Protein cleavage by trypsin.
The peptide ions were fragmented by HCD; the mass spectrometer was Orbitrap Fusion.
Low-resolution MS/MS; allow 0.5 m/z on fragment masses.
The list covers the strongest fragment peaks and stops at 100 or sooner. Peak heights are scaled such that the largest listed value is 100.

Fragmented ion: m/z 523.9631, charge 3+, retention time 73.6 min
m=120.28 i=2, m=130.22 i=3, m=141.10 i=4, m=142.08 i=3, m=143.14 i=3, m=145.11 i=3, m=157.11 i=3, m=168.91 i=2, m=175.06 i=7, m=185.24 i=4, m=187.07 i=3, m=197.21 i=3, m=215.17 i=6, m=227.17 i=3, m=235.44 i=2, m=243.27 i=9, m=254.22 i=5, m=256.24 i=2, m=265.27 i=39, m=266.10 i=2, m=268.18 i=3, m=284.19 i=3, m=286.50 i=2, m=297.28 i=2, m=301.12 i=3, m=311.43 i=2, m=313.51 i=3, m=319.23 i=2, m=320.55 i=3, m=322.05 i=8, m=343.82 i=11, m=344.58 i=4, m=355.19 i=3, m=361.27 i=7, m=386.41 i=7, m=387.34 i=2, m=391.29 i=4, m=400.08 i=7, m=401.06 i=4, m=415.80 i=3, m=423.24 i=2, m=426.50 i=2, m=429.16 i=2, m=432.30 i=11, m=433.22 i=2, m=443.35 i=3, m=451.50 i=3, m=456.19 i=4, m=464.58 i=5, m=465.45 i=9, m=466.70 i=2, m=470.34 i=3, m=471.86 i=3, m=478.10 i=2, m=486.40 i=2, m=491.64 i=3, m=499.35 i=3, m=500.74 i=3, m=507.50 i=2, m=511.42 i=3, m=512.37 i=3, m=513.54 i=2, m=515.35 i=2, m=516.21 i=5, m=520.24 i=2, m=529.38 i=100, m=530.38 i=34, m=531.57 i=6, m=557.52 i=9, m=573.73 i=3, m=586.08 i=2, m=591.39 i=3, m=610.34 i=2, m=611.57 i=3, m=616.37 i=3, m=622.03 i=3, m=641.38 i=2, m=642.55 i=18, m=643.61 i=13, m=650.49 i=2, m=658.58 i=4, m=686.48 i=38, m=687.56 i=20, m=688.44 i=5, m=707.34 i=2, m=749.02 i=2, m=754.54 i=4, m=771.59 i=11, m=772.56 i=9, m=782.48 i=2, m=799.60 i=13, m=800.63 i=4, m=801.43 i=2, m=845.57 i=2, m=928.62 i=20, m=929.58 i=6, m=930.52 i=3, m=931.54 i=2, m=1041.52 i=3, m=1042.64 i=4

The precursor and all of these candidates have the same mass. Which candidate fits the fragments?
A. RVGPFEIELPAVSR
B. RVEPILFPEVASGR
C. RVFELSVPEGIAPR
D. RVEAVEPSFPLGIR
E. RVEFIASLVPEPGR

The answer is A.

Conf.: 99%
Labelled peaks: 529.38 = y5; 265.27 = y5++; 686.48 = b6; 530.38 = y5 isotope; 928.62 = b8; 687.56 = b6 isotope; 642.55 = y6; 799.60 = b7; 343.82 = b6++; 771.59 = y7; 432.30 = y4; 557.52 = b5; 361.27 = y3; 386.41 = y7++; 929.58 = b8 isotope; 800.63 = b7 isotope; 511.42 = y5-H2O; 120.28 = F immonium; 433.22 = y4 isotope; 507.50 = y9++; 256.24 = b2